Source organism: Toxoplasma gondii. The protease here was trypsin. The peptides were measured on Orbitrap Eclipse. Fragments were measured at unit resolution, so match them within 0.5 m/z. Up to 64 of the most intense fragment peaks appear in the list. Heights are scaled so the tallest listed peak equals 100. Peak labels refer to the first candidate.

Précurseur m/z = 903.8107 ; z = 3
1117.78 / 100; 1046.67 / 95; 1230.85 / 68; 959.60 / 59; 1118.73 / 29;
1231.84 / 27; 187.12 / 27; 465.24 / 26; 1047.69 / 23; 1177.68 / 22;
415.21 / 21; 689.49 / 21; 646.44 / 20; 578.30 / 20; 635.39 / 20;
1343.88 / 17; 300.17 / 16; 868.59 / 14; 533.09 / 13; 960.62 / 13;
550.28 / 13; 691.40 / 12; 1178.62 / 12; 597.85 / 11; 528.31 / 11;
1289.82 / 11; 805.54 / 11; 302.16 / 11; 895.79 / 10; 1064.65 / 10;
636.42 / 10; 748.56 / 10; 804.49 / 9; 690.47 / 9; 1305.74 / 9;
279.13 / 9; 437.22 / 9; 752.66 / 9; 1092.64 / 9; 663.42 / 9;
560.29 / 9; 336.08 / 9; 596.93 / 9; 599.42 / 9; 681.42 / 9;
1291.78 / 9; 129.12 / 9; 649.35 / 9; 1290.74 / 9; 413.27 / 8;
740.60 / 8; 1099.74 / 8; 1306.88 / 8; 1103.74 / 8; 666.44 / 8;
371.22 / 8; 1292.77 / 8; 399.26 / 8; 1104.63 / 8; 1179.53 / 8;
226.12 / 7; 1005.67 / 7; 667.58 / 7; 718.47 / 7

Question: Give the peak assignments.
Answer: 129.12 y1-H2O | 300.17 b3 | 371.22 a4 | 399.26 b4 | 533.09 b10^2 | 596.93 b11^2 | 635.39 y5 | 636.42 y5+i | 646.44 b12^2 | 748.56 y6 | 804.49 y22^3 | 868.59 b8 | 1005.67 y9 | 1046.67 b10-H2O | 1064.65 b10 | 1177.68 y11 | 1178.62 y11+i | 1291.78 b12 | 1292.77 b12+i | 1305.74 y12 | 1306.88 y12+i

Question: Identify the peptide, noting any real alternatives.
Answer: IGEVKPPFPVQVIQGDAADLPFEDK, near certain, 99%

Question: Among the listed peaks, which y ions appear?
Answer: y5, y6, y9, y11, y12 and y22.

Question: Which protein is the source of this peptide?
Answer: Methyltransferase domain-containing protein (TGME49_247920, S8G9K6), residues 117 to 141.